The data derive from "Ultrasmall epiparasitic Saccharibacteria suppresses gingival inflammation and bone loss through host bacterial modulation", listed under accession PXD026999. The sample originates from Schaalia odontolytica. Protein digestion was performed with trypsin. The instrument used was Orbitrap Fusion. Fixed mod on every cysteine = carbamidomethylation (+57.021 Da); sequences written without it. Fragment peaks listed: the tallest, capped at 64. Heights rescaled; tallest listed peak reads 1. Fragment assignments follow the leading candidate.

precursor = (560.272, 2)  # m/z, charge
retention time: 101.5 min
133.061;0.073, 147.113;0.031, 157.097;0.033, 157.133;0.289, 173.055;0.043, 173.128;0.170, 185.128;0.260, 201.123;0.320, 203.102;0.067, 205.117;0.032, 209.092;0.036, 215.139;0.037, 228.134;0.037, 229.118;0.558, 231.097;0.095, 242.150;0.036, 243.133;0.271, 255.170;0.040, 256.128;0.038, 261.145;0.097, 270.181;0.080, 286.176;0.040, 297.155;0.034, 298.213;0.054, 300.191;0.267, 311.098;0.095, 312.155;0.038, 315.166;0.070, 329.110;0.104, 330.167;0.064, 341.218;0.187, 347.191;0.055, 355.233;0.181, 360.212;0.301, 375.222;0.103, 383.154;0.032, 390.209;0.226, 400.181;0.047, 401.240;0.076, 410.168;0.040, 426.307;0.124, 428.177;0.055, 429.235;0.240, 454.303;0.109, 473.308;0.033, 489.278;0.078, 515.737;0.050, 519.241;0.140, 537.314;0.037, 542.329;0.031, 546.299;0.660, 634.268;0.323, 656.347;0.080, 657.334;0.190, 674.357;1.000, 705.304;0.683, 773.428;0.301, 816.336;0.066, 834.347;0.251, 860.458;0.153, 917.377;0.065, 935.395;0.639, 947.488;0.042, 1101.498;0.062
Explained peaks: 674.36 = y7 | 546.30 = y6 | 773.43 = y8 | 390.21 = y4 | 657.33 = y7-NH3 | 860.46 = y9 | 329.11 = b4-H2O | 656.35 = y7-H2O | 489.28 = y5 | 315.17 = int. SVQ | 428.18 = b5-H2O | 173.06 = b2 | 947.49 = y10 | 228.13 = int. VGA | 297.16 = int. SVQ-H2O
Suggested sequence: GDSSVQGVGASR, probability 99%
Mods: none
Formula: C43H74N16O19
Monoisotopic mass: 1118.5316 Da
Matched intensity: 30%
Bonds covered: 7 of 11
Order not fixed by the main ion series: G1-D2, G9-R12